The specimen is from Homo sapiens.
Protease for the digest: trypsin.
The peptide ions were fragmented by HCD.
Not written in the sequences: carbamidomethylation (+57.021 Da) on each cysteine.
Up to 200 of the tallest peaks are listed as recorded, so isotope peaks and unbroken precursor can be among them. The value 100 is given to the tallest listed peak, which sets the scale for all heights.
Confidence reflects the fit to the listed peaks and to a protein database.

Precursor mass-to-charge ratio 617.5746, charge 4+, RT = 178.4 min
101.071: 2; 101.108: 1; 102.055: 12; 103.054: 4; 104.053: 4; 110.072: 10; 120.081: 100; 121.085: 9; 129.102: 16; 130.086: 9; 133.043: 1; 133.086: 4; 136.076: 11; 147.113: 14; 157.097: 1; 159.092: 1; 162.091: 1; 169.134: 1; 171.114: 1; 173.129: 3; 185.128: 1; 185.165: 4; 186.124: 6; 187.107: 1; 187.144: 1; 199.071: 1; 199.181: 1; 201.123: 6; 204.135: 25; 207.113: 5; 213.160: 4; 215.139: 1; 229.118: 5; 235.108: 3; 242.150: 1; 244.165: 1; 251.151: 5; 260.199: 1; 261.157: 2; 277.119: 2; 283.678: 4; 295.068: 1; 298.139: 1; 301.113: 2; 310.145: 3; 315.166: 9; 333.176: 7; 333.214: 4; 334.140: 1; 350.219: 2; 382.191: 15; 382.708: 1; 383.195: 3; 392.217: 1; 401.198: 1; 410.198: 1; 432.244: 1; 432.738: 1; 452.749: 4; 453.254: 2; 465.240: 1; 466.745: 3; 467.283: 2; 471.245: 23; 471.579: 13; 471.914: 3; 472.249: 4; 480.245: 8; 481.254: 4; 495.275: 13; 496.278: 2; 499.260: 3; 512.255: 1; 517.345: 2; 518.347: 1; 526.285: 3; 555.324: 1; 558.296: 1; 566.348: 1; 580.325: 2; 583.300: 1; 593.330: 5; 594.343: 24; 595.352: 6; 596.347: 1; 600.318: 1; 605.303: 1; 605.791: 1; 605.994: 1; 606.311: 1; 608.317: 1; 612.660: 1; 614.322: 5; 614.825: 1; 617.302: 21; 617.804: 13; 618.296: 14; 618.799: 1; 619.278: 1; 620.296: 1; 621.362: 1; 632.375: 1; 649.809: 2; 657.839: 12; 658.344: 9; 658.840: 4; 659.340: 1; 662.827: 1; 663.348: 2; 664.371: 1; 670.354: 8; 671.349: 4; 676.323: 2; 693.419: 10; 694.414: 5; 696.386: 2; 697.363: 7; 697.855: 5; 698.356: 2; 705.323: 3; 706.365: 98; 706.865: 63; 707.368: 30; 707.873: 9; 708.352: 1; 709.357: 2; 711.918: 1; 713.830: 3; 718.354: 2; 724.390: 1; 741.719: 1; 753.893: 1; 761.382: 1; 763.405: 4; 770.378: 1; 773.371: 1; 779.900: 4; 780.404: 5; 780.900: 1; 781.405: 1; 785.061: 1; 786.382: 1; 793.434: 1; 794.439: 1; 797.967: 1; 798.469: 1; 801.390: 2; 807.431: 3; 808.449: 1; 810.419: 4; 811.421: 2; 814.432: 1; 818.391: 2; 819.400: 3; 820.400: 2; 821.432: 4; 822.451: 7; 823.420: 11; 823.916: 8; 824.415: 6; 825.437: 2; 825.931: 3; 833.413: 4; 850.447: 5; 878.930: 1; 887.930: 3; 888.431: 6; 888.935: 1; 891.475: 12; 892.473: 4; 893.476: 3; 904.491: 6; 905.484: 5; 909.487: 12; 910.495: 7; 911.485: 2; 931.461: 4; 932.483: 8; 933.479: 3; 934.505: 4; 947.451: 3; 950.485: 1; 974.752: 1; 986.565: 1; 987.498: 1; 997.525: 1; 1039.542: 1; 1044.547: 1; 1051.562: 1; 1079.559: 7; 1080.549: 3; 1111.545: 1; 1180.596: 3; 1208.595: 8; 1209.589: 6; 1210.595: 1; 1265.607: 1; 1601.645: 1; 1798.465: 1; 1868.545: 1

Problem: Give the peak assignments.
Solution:
* 147.113 = y1 +K
* 204.135 = y2 +G
* 333.176 = y3 +E
* 480.245 = y4 +F
* 593.330 = y5 +L
* 614.322 = y10^2
* 657.839 = y11^2 +S
* 706.365 = y12^2 +P
* 471.245 = y12^3
* 779.900 = y13^2 +F
* 823.420 = y14^2 +S
* 887.930 = y15^2 +E
* 741.719 = y19^3
* 382.191 = b3 +LMH
* 495.275 = b4 +L
* 594.343 = b5 +V
* 822.451 = b7 +VE
* 909.487 = b8 +S
* 780.404 = b13^2
* 663.348 = b17^3
* 129.102 = y1-H2O
* 130.086 = y1-NH3
* 186.124 = y2-H2O
* 187.107 = y2-NH3
* 315.166 = y3-H2O
* 697.363 = y12-H2O^2
* 697.855 = y12-NH3^2
* 891.475 = b8-H2O
* 467.283 = a4
* 566.348 = a5
* 173.129 = int VT-CO
* 185.165 = int LV-CO
* 187.144 = int TL-CO
* 201.123 = int VT
* 207.113 = int SF-CO
* 213.160 = int LV
* 215.139 = int TL
* 229.118 = int VE
* 235.108 = int SF
* 251.151 = int HL
* 277.119 = int FE
* 334.140 = int FEG
* 350.219 = int HLV
* 472.249 = int RDVT
* 718.354 = int PSYRDV
* 101.108 = immonium K
* 102.055 = immonium E
* 104.053 = immonium M
* 110.072 = immonium H
* 120.081 = immonium F
* 136.076 = immonium Y
* 121.085 = immonium F+i
* 383.195 = b3+i
* 471.579 = y12^3+i
* 471.914 = y12^3+2i
* 496.278 = b4+i
* 595.352 = b5+i
* 614.825 = y10^2+i
* 658.344 = y11^2+i
* 698.356 = y12-NH3^2+i
* 706.865 = y12^2+i
* 707.368 = y12^2+2i
* 707.873 = y12^2+3i
* 780.900 = b13^2+i
* 781.405 = b13^2+2i
* 823.916 = y14^2+i
* 824.415 = y14^2+2i
* 888.431 = y15^2+i
* 888.935 = y15^2+2i
* 892.473 = b8-H2O+i
* 893.476 = b8-H2O+2i
* 910.495 = b8+i

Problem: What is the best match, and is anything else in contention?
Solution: LMHLVVESFPSYRDVTLFEGK [99%]

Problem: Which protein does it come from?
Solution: Queuosine 5'-phosphate N-glycosylase/hydrolase (QNG1, Q5T6V5), residues 181 to 201.

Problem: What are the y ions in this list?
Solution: y1, y2, y3, y4, y5, y10, y11, y12, y13, y14, y15 and y19.

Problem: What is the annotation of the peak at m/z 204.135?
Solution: The ion y2 gives the peak at m/z 204.135; it corresponds to the last 2 residues (GK), charge 1+.

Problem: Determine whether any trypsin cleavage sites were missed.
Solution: 1 missed: after R13.